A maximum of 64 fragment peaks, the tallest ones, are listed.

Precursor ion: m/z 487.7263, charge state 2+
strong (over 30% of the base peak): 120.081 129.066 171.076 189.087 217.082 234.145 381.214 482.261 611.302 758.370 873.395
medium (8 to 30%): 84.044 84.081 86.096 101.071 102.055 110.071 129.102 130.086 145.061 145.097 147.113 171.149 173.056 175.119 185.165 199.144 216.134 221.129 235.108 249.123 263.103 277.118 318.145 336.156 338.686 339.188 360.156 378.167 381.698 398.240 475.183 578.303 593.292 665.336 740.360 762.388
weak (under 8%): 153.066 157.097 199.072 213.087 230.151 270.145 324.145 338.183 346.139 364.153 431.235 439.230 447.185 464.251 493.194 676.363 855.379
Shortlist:
#1 TDFETFSK | 99%
Modifications: none; Formula: C44H63N9O16; Error: -1.3 ppm; Intensity explained: 67%; Backbone bonds with an ion: 7 of 7; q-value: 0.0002; Stretches of unproven order: none
Peak assignments: 147.11: y(1), 234.15: y(2), 381.21: y(3), 482.26: y(4), 611.30: y(5), 758.37: y(6), 873.40: y(7), 217.08: b(2), 364.15: b(3), 493.19: b(4), 129.10: y(1)-H2O, 130.09: y(1)-NH3, 216.13: y(2)-H2O, 464.25: y(4)-H2O, 593.29: y(5)-H2O, 740.36: y(6)-H2O, 855.38: y(7)-H2O, 199.07: b(2)-H2O, 346.14: b(3)-H2O, 475.18: b(4)-H2O, 189.09: a(2), 336.16: a(3), 221.13: TF-CO internal, 235.11: FS internal, 249.12: TF internal, 263.10: DF internal, 277.12: FE internal, 360.16: FET-H2O internal, 378.17: FET internal, 84.04: E-H2O immonium, 84.08: K-NH3 immonium, 102.06: E immonium, 120.08: F immonium

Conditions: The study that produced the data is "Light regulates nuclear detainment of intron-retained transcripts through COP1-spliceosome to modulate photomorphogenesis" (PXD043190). The material is from Arabidopsis thaliana. The study asks how light and the E3 ligase COP1 control intron retention and nuclear detainment of intron-retained transcripts through the spliceosome during Arabidopsis seedling photomorphogenesis. For this proteomics part, tagged dominant cop1-6 suppressor proteins (DCS1–DCS6) were immunoprecipitated from overexpression lines, and co-purified proteins were identified to define the DCS interactomes and their links to the spliceosome. Experimental condition: genotype: DCS3 overexpression (HA tag); treatment: immunoprecipitation bait DCS3 (HA tag). Protein cleavage by trypsin. Mass spectrometer: Orbitrap Fusion. Fragmentation method: HCD.